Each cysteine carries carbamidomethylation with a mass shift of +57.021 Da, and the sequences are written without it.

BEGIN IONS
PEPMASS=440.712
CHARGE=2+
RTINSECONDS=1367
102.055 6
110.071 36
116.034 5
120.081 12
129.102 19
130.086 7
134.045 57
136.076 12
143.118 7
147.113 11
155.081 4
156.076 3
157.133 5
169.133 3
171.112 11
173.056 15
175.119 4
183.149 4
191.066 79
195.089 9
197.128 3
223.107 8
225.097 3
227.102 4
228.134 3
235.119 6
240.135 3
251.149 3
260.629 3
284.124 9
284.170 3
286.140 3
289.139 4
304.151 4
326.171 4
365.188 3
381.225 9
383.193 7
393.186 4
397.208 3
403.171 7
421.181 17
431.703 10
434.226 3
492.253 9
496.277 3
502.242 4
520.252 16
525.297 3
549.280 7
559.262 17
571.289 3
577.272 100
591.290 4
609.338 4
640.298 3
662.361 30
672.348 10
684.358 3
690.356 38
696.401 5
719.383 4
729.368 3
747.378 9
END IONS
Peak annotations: 134.05 (y1+ +D) | 191.07 (y2+ +G) | 304.15 (y3+ +L) | 195.09 (b2+ +HG) | 421.18 (b4+ +PE) | 520.25 (b5+ +V) | 260.63 (b5++) | 577.27 (b6+ +G) | 289.14 (b6++) | 690.36 (b7+ +L) | 747.38 (b8+ +G) | 116.03 (y1-H2O+) | 173.06 (y2-H2O+) | 286.14 (y3-H2O+) | 403.17 (b4-H2O+) | 502.24 (b5-H2O+) | 559.26 (b6-H2O+) | 672.35 (b7-H2O+) | 729.37 (b8-H2O+) | 365.19 (b8-H2O++) | 393.19 (a4+) | 492.25 (a5+) | 549.28 (a6+) | 662.36 (a7+) | 719.38 (a8+) | 431.70 (prec-H2O++) | 143.12 (int. GL-CO) | 155.08 (int. GP) | 171.11 (int. GL) | 227.10 (int. PE) | 228.13 (int. GLG) | 284.12 (int. GPE) | 326.17 (int. PEV) | 383.19 (int. GPEV) | 496.28 (int. PEVGL) | 102.06 (Imm-E) | 110.07 (Imm-H)
Best match: HGPEVGLGD
Match probability: 99%
Monoisotopic mass: 879.4086 Da | Intensity explained: 79% | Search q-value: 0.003

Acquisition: Experimental condition: run type: standard; material: synthetic tryptic peptide pool. Data were collected with HCD fragmentation on Orbitrap Fusion ETD. The peptides are synthetic standards.